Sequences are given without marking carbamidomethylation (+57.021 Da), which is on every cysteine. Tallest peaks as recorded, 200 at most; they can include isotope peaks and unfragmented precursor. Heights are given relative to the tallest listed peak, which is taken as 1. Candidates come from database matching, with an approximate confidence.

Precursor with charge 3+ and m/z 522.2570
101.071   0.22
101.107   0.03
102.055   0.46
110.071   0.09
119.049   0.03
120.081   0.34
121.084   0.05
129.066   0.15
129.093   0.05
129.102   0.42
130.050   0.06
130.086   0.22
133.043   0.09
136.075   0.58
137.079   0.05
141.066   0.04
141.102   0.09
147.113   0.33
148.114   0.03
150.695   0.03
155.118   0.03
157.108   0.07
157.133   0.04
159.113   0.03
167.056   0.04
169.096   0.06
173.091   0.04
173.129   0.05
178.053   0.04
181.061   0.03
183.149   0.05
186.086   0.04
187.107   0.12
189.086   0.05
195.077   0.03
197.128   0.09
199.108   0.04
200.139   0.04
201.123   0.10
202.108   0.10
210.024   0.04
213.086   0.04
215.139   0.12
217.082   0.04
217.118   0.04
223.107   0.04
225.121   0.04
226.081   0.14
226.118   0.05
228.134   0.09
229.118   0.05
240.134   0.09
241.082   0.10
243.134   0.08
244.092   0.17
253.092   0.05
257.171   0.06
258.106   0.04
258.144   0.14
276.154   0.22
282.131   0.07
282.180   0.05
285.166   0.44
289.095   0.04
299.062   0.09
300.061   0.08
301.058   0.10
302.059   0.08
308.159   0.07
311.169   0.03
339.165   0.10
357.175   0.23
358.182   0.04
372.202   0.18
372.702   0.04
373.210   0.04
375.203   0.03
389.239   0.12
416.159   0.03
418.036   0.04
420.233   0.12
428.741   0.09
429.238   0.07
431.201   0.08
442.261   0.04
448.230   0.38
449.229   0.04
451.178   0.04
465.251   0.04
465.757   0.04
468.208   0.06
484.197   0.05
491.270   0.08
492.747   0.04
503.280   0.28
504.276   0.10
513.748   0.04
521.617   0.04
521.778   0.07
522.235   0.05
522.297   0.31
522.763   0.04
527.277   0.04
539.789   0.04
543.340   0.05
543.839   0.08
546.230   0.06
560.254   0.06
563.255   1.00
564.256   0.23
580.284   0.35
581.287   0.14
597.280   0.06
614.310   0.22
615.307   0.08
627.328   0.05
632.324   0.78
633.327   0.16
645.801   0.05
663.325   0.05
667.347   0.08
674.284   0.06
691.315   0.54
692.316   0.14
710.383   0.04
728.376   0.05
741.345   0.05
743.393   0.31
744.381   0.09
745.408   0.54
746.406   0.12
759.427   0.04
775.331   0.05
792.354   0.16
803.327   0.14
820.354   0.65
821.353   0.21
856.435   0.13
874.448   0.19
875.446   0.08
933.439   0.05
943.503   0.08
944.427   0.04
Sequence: RQYDQEIENLEK, 99%
Modifications: none
Monoisotopic mass: 1563.7529 Da
Bonds covered: 10 of 11
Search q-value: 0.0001
Protein match: STE20-like serine/threonine-protein kinase (SLK, Q9H2G2)
Protein's organism: Homo sapiens
What each peak is:
- 147.113: y1
- 276.154: y2
- 389.239: y3
- 503.280: y4
- 632.324: y5
- 745.408: y6
- 874.448: y7
- 285.166: b2
- 448.230: b3
- 563.255: b4
- 282.131: b4^2+
- 691.315: b5
- 820.354: b6
- 933.439: b7
- 129.102: y1-H2O
- 130.086: y1-NH3
- 258.144: y2-H2O
- 614.310: y5-H2O
- 728.376: y6-NH3
- 856.435: y7-H2O
- 492.747: y8-H2O^2+
- 431.201: b3-NH3
- 546.230: b4-NH3
- 674.284: b5-NH3
- 803.327: b6-NH3
- 257.171: a2
- 420.233: a3
- 200.139: int. NL-CO
- 215.139: int. EI-CO
- 225.121: int. EI-H2O
- 228.134: int. NL
- 243.134: int. EI
- 244.092: int. DQ
- 258.106: int. QE
- 339.165: int. IEN-H2O
- 357.175: int. IEN
- 101.071: Imm-Q
- 101.107: Imm-K
- 102.055: Imm-E
- 136.075: Imm-Y
- 137.079: Imm-Y M+1
- 148.114: y1 M+1
- 358.182: int. IEN M+1
- 564.256: b4 M+1
- 633.327: y5 M+1
- 692.316: b5 M+1
- 746.406: y6 M+1
- 821.353: b6 M+1
- 875.446: y7 M+1

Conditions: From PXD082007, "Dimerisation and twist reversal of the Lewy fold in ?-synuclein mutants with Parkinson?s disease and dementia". The sample analysed here came from Homo sapiens. The sample: material: brain; extract: sarkosyl-insoluble fraction; method: label-free LC-MS/MS, Q Exactive Plus. Enzyme: trypsin. The method of fragmentation was HCD.